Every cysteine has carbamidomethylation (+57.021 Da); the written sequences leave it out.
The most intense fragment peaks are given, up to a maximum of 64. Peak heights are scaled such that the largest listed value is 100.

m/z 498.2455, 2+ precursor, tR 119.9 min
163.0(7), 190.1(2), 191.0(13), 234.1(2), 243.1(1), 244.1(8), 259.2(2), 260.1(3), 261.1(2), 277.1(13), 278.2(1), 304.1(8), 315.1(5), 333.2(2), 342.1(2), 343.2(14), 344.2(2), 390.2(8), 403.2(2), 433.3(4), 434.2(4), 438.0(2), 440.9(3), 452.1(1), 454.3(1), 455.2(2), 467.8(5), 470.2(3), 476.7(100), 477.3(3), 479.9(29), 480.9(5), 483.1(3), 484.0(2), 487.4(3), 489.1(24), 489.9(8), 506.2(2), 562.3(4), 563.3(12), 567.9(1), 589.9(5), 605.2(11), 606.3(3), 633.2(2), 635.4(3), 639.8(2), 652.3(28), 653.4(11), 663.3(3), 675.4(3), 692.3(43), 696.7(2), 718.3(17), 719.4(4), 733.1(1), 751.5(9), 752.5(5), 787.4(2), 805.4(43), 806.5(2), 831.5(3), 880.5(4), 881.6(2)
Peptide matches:
#1 (+43.01)-FLEETWK, strong, 85%
#2 none of these, very weak, 15%
Molecular formula: C47H66N10O14
Calculated monoisotopic mass: 994.4760 Da
Precursor mass error: +0.5 ppm
Explained intensity: 34%
Cleavages seen: 5 of 6
Source protein: Valine--tRNA ligase (valS, Q05873)
Location: 116-122
Precursor neutral mass: 994.476 Da
Stretches of unproven order: W6-K7
Interpreted peaks:
163.0(7) = a1, 190.1(2) = unknown, 191.0(13) = b1, 234.1(2) = unknown, 243.1(1) = unknown, 244.1(8) = unknown, 259.2(2) = unknown, 260.1(3) = unknown, 261.1(2) = unknown, 277.1(13) = unknown, 278.2(1) = unknown, 304.1(8) = b2, 315.1(5) = unknown, 333.2(2) = y2, 342.1(2) = unknown, 343.2(14) = unknown, 344.2(2) = unknown, 390.2(8) = unknown, 403.2(2) = y6^2+, 433.3(4) = b3, 434.2(4) = y3, 438.0(2) = unknown, 440.9(3) = unknown, 452.1(1) = unknown, 454.3(1) = unknown, 455.2(2) = unknown, 467.8(5) = unknown, 470.2(3) = unknown, 476.7(100) = unknown, 477.3(3) = unknown, 479.9(29) = unknown, 480.9(5) = unknown, 483.1(3) = unknown, 484.0(2) = unknown, 487.4(3) = unknown, 489.1(24) = precursor-H2O^2+, 489.9(8) = unknown, 506.2(2) = unknown, 562.3(4) = b4, 563.3(12) = y4, 567.9(1) = unknown, 589.9(5) = unknown, 605.2(11) = unknown, 606.3(3) = unknown, 633.2(2) = unknown, 635.4(3) = a5, 639.8(2) = unknown, 652.3(28) = unknown, 653.4(11) = unknown, 663.3(3) = b5, 675.4(3) = unknown, 692.3(43) = y5, 696.7(2) = unknown, 718.3(17) = unknown, 719.4(4) = unknown, 733.1(1) = unknown, 751.5(9) = unknown, 752.5(5) = unknown, 787.4(2) = unknown, 805.4(43) = y6, 806.5(2) = y6 13C, 831.5(3) = b6-H2O, 880.5(4) = unknown, 881.6(2) = unknown

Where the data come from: The origin of the sample is Bacillus subtilis subsp. subtilis str. 168. Sample conditions: strain: 168 trp+; material: cells; extract: Lys-C digest; method: LTQ Orbitrap Elite, CID. Ions fragmented via CID. Fragment masses are of low resolution, good to about 0.5 m/z.